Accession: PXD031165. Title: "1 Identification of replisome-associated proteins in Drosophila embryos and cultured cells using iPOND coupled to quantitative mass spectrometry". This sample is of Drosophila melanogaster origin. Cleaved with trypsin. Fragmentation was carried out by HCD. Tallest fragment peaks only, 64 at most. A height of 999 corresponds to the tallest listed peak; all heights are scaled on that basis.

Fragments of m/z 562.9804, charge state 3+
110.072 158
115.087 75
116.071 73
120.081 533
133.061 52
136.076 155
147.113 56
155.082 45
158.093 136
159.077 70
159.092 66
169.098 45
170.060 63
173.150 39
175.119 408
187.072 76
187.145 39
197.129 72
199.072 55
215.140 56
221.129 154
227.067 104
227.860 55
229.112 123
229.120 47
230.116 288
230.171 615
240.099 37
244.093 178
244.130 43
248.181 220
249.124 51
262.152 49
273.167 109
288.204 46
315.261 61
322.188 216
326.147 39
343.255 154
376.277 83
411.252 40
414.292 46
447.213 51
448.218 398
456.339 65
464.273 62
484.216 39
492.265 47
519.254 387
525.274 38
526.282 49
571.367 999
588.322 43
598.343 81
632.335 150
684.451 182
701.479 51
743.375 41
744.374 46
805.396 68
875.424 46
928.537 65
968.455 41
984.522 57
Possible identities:
1. [TMT6plex]-LIDIQDQIASGER	firm, 99%
Mods: a TMT 6/10/11-plex tag on the N-terminus; Formula: C69[13C]4H124N19[15N]O25; Theoretical neutral mass: 1685.9151 Da; Cleavages seen: 9 of 12; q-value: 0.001; Protein match: Peptide-N(4)-(N-acetyl-beta-glucosaminyl)asparagine amidase (Pngl, Q7KRR5); Residues: 202-214; Order not fixed by the main ion series: D6-Q7, S10-E12
Explained peaks:
- 158.09: y1-NH3+
- 175.12: y1+
- 230.17: whole tag
- 315.26: a1+
- 343.26: b1+
- 448.22: y4+
- 456.34: b2+
- 519.25: y5+
- 571.37: b3+
- 632.34: y6+
- 684.45: b4+
- 743.38: y7-NH3+
- 875.42: y8+